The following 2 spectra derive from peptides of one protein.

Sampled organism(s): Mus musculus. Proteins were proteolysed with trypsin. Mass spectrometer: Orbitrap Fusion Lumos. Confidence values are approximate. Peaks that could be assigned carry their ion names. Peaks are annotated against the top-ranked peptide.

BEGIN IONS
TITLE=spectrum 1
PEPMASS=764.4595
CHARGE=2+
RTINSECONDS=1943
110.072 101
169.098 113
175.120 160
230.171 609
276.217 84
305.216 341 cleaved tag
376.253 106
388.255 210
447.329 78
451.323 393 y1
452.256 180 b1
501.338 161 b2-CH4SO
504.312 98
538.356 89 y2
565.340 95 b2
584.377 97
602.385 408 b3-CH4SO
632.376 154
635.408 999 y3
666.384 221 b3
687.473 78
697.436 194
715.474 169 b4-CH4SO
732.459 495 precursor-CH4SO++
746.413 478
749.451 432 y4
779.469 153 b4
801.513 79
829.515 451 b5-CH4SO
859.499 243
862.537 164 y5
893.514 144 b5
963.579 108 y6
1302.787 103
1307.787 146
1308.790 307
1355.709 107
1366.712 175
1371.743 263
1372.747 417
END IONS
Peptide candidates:
1. (+304.21)-M(+15.99)LTINPSK(+304.21) 0.99

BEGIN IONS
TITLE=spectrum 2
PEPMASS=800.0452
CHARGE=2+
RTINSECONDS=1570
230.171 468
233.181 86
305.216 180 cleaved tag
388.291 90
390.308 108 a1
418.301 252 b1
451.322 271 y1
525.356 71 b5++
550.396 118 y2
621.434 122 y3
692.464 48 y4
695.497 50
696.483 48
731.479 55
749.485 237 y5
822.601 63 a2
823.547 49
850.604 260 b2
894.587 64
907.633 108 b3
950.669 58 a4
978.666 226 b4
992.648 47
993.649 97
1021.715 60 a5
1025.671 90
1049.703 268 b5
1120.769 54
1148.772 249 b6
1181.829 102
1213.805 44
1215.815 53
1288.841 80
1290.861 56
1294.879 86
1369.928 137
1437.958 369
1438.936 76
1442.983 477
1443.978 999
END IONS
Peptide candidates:
1. (+304.21)-LK(+304.21)GAAVK(+304.21) 0.99

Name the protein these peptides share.
Calcium/calmodulin-dependent protein kinase type II subunit alpha (Camk2a, P11798).

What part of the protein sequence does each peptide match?
LKGAAVK (147-153), MLTINPSK (251-258).

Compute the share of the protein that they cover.
Sequence coverage is 3% (15 of 478 residues).